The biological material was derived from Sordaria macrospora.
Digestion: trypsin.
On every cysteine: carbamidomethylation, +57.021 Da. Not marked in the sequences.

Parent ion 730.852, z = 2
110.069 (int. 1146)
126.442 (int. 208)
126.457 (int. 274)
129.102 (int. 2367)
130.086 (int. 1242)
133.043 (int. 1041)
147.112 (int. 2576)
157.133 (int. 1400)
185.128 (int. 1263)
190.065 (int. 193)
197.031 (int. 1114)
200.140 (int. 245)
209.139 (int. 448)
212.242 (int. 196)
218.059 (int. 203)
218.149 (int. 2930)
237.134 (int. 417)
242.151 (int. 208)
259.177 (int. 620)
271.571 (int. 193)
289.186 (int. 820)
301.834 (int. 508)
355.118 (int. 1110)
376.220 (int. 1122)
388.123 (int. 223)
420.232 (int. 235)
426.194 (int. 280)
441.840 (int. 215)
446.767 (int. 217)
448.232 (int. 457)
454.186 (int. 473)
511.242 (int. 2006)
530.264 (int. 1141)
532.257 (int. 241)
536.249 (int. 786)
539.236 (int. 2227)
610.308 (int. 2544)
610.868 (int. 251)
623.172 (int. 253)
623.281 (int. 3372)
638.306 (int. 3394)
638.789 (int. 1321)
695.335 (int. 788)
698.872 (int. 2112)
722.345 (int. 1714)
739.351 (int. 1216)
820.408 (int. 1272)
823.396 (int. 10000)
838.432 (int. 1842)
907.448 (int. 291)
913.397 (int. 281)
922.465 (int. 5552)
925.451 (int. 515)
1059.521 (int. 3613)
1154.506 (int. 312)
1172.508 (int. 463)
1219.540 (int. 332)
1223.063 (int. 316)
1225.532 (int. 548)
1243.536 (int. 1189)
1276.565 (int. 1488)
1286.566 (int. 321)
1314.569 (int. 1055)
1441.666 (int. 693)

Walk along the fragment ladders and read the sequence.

With a charge of 2+, the precursor at m/z 730.852 amounts to 1459.689 Da as a neutral molecule.

y ladder (C-terminus first), start = water + proton (19.018):
y1 147.112: +128.094 = K
y2 218.149: +71.037 = A
y3 289.186: +71.037 = A
y4 376.220: +87.034 = S
y5 536.249: +160.029 = C(+57.02)
y6 623.281: +87.032 = S
y7 722.345: +99.064 = V
y8 823.396: +101.051 = T
y9 922.465: +99.069 = V
y10 1059.521: +137.056 = H
y11 1219.540: +160.019 = C(+57.02)
y12 1276.565: +57.025 = G
Gap between the last y ion and the whole peptide (MH+): 184.13 = a gap, perhaps A + L/I

Here is the b series, read from the N-terminus and starting from a proton (1.007):
b2 185.128: +184.121 = a gap, perhaps A + L/I
b3 242.151: +57.023 = G
b5 539.236: +297.085 = a gap, perhaps C(+57.02) + H
b6 638.306: +99.070 = V
b7 739.351: +101.045 = T
b8 838.432: +99.081 = V
b9 925.451: +87.019 = S
b11 1172.508: +247.057 = a gap, perhaps C(+57.02) + S
b12 1243.536: +71.028 = A
MH+ less water exceeds the last b ion by 199.15, corresponding to a gap, perhaps A + K

Reading, N- to C-terminus: {184.121}GCHVTVSCSAAK (unresolved stretches are given as masses).

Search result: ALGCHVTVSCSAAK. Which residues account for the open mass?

- AL: calculated 184.121, observed 184.121
The whole peptide comes to 1459.691 Da, against 1459.689 measured.

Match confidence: firm
Peak labels: y8 (823.396), y9 (922.465), y10 (1059.521), b6 (638.306), y6 (623.281), y2 (218.149), y1 (147.112), a6 (610.308), y1-H2O (129.102), b5 (539.236), a5 (511.242), b8 (838.432), y7 (722.345), y12 (1276.565), a2 (157.133), y12++ (638.789), b8-H2O (820.408), b2 (185.128), y1-NH3 (130.086), b7 (739.351), b12 (1243.536), H immonium (110.069), y10++ (530.264), y4 (376.220), internal GCH (355.118), C(cam) immonium (133.043), y3 (289.186), y13++ (695.335), y5 (536.249), b12-H2O (1225.532), b9 (925.451), internal GCHV (454.186), b11 (1172.508), internal HV-CO (209.139), internal HV (237.134), y11 (1219.540), b11-H2O (1154.506), b9-H2O (907.448), y2-H2O (200.140), b3 (242.151), internal GC (218.059), internal GC-CO (190.065)